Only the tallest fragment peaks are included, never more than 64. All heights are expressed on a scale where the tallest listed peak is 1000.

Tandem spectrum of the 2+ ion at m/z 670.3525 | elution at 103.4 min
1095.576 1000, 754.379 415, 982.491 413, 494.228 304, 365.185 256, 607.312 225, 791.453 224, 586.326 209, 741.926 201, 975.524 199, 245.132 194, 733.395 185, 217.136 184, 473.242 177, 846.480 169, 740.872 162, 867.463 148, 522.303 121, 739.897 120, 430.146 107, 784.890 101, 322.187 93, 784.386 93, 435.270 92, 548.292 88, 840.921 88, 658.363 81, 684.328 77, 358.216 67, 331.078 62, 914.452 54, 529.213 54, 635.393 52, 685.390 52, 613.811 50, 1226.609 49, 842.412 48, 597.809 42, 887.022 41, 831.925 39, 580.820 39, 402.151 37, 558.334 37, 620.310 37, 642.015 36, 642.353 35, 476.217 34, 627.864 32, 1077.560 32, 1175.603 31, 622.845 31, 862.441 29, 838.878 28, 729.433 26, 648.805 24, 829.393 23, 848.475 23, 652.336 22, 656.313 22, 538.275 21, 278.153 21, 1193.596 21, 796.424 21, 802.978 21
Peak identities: 1095.576 y9, 754.379 y6, 982.491 y8, 494.228 y4, 365.185 y3, 607.312 y5, 586.326 b5, 975.524 b8, 245.132 b2, 733.395 b6, 217.136 a2, 473.242 b4, 846.480 b7, 867.463 y7, 548.292 y9++, 358.216 b3, 613.811 y10++, 1226.609 y10, 558.334 a5, 476.217 y4-H2O, 1077.560 y9-H2O, 278.153 y2, 1193.596 b10
Suggested sequence: IMIDLFLESMK (high)
Intensity explained: 64%
Cleavages seen: 10 of 10
Precursor neutral mass: 1338.690 Da

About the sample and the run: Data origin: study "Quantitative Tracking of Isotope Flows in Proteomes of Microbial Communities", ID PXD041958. The study develops a proteomic stable isotope probing method that identifies and quantifies 15N incorporation into thousands of proteins from microbial community samples. It was validated with acid mine drainage biofilm standards of known 15N enrichment and then used to follow 15N flow from established into regrowing biofilms over time. These runs are repeat injections of one dynamic SIP sample at the first time point. Proteins were cut into peptides with trypsin. Instrument: LTQ Orbitrap Velos; fragmentation: CID.